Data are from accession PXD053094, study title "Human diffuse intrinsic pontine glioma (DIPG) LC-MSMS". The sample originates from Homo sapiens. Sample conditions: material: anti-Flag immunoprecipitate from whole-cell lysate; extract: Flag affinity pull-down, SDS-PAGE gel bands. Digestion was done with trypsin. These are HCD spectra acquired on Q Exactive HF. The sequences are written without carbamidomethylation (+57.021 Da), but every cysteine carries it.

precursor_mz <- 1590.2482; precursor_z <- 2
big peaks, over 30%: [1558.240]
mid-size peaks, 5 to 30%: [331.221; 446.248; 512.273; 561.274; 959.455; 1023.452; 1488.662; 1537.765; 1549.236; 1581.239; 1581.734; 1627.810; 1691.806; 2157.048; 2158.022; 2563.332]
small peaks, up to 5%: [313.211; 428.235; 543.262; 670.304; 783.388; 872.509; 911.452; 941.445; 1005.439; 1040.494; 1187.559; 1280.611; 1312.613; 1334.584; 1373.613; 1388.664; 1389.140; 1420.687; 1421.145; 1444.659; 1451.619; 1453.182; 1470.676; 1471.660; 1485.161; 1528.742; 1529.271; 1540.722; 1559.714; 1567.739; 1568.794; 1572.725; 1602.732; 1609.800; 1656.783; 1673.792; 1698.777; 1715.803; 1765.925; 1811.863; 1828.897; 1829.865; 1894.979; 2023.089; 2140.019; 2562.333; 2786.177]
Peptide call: LPESENLQEFWDNLIGGVDM[+15.9949]VTDDDRR [secure]
Mods: oxidation on M20; Explained intensity: 73%; Bonds covered: 15 of 26; Protein's organism: Homo sapiens; Precursor neutral mass: 3178.482 Da; Residues whose order the peaks leave open: L1-P2, E3-E5, W11-D12, G16-D19, M20-D23
Assigned peaks: 313.21 [y2-H2O] | 331.22 [y2] | 428.24 [y3-H2O] | 446.25 [y3] | 543.26 [y4-H2O] | 561.27 [y4] | 670.30 [b6] | 783.39 [b7] | 911.45 [b8] | 959.46 [y8-CH4SO] | 1005.44 [y8-H2O] | 1023.45 [y8] | 1040.49 [b9] | 1187.56 [b10] | 1280.61 [y22-CH4SO++] | 1312.61 [y22++] | 1334.58 [y12-NH3] | 1470.68 [b12-H2O] | 1471.66 [b12-NH3] | 1485.16 [y25++] | 1488.66 [b12] | 1558.24 [prec-CH4SO++] | 1581.24 [prec-H2O++] | 1581.73 [prec-NH3++] | 1602.73 [b13] | 1627.81 [y15-CH4SO] | 1673.79 [y15-H2O] | 1691.81 [y15] | 1698.78 [b14-NH3] | 1715.80 [b14] | 1811.86 [b15-NH3] | 1828.90 [b15] | 2140.02 [b19-NH3] | 2157.05 [b19]